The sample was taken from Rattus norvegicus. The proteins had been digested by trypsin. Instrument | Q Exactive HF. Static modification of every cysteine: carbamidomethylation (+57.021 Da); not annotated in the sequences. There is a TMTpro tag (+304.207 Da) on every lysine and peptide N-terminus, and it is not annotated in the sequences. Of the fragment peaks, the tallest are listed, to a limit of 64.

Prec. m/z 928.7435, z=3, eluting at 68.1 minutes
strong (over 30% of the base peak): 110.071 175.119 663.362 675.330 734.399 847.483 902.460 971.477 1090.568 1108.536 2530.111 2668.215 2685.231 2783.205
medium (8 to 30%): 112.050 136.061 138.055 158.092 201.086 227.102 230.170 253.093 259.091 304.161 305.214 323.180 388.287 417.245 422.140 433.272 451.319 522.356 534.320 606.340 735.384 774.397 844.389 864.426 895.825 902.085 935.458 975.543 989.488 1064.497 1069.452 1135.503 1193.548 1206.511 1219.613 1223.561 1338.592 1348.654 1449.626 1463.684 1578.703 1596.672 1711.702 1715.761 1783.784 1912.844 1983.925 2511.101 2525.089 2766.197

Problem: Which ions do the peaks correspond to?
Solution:
- 110.071: imm. H
- 158.092: y1-NH3
- 175.119: y1
- 201.086: int EA
- 253.093: int DH
- 259.091: int EE
- 304.161: y2
- 305.214: cleaved tag
- 417.245: y3
- 433.272: b1
- 534.320: b2
- 663.362: b3
- 675.330: y5
- 734.399: b4
- 774.397: y6
- 847.483: b5
- 902.460: y7
- 971.477: y8-H3PO4
- 975.543: b6
- 1069.452: y8
- 1090.568: b7
- 1108.536: y9-H3PO4
- 1135.503: b17-H3PO4^2
- 1206.511: y9
- 1219.613: b8
- 1223.561: y10-H3PO4
- 1338.592: y11-H3PO4
- 1348.654: b9
- 1463.684: b10
- 1578.703: b11
- 1596.672: y13-H3PO4
- 1711.702: y14-H3PO4
- 1715.761: b12
- 1912.844: b14-H3PO4

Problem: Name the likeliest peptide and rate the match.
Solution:
1) QTEALQDEEDDHS(ph)QVEELER (99%)

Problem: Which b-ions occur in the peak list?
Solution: b1, b2, b3, b4, b5, b6, b7, b8, b9, b10, b11 and b12.

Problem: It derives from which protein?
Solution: Pyridoxal-dependent decarboxylase domain-containing protein 1 (Pdxdc1, A0A1W2Q6L1), residues 799 to 818.